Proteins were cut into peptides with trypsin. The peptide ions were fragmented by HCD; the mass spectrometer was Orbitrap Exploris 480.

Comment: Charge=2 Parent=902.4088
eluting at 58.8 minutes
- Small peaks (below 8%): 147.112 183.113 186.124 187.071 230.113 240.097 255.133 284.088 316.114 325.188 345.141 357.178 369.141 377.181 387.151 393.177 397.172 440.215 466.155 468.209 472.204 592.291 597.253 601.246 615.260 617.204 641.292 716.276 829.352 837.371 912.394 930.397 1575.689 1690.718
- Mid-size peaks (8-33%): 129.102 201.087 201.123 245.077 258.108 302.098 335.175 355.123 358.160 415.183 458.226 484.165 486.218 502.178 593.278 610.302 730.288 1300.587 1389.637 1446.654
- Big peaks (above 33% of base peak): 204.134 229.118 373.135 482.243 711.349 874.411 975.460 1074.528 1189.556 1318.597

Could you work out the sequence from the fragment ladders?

The precursor m/z of 902.4088 at charge 2+ translates to a neutral mass of 1802.803 Da.

With water plus a proton (19.018) as the starting point, the y ladder from the C-terminus reads:
y1 147.112: +128.094 = K
y2 204.134: +57.022 = G
y3 335.175: +131.041 = M
y4 482.243: +147.068 = F
y5 610.302: +128.059 = Q
y6 711.349: +101.047 = T
y7 874.411: +163.062 = Y
y8 975.460: +101.049 = T
y9 1074.528: +99.068 = V
y10 1189.556: +115.028 = D
y11 1318.597: +129.041 = E
y12 1389.637: +71.040 = A
y13 1446.654: +57.017 = G
y14 1575.689: +129.035 = E
y15 1690.718: +115.029 = D
Remainder from the last y ion to MH+: 113.09 = L/I

Start at 1.007 (a proton) and follow the b series from the N-terminus:
b2 229.118: +228.111 = possibly D + L/I, or E + V, or M + P (order not shown)
b3 358.160: +129.042 = E
b4 415.183: +57.023 = G
b5 486.218: +71.035 = A
b6 615.260: +129.042 = E
b7 730.288: +115.028 = D
b8 829.352: +99.064 = V
b9 930.397: +101.045 = T

Calculated mass 1802.803 Da; matched peptide LDEGAEDVTYTQFMGK. The ladders do not distinguish L from I.

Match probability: 99%
Ions assigned:
129.102,y(1)-H2O+
147.112,y(1)+
186.124,y(2)-H2O+
187.071,int(EG)
201.087,int(AE)
201.123,a(2)+
204.134,y(2)+
229.118,b(2)+
230.113,int(TQ)
240.097,int(EGA-H2O)
245.077,int(DE)
258.108,int(EGA)
284.088,int(DEG-H2O)
302.098,int(DEG)
316.114,int(AED)
335.175,y(3)+
358.160,b(3)+
373.135,int(DEGA)
377.181,int(TQF)
387.151,int(EGAE)
393.177,int(YTQ)
397.172,b(4)-H2O+
415.183,b(4)+
458.226,a(5)+
468.209,b(5)-H2O+
482.243,y(4)+
486.218,b(5)+
593.278,y(5)-NH3+
597.253,b(6)-H2O+
610.302,y(5)+
615.260,b(6)+
711.349,y(6)+
730.288,b(7)+
829.352,b(8)+
874.411,y(7)+
912.394,b(9)-H2O+
930.397,b(9)+
975.460,y(8)+
1074.528,y(9)+
1189.556,y(10)+
1300.587,y(11)-H2O+
1318.597,y(11)+
1389.637,y(12)+
1446.654,y(13)+
1575.689,y(14)+
1690.718,y(15)+